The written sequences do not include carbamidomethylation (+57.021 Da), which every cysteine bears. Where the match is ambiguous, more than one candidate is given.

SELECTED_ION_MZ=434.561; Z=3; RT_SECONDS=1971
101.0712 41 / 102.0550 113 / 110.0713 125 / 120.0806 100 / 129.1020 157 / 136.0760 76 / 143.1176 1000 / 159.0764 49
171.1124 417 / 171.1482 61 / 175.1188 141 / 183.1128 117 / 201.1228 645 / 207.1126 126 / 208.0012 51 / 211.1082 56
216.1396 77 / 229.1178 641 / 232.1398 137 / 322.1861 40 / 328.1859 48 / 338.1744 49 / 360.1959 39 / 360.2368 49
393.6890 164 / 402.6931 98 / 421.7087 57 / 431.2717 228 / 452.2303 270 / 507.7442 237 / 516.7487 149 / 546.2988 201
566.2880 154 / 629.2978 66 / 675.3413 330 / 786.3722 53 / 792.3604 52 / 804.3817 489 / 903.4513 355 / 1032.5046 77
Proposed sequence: AVVEVEEDAKGR
Certainty: confident
Mods: none | Molecular formula: C54H92N16O21 | Share of listed intensity explained: 83% | Backbone bonds with an ion: 10 of 11 | Organism: Amycolatopsis mediterranei | Measured neutral mass: 1300.661 Da
Labelled peaks: 175.1188: y1, 232.1398: y2, 360.2368: y3, 431.2717: y4, 216.1396: y4^2, 546.2988: y5, 675.3413: y6, 338.1744: y6^2, 804.3817: y7, 402.6931: y7^2, 903.4513: y8, 452.2303: y8^2, 516.7487: y9^2, 566.2880: y10^2, 171.1124: b2, 786.3722: y7-H2O, 393.6890: y7-H2O^2, 507.7442: y9-H2O^2, 143.1176: a2, 201.1228: int VE-CO, 211.1082: int VE-H2O, 229.1178: int VE, 328.1859: int VVE, 102.0550: imm(E)

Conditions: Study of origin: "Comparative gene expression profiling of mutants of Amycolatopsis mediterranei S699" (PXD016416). The sample under study is from Amycolatopsis mediterranei S699. Cells lysed in SDS/DTT buffer with heat-freeze cycles and bead beating, acetone/TCA precipitation, trypsin digestion (in-solution or in-gel), nanoLC C18 reversed-phase with data-dependent MS/MS on an Orbitrap. Digestion was done with trypsin. Instrument for these spectra: Q Exactive.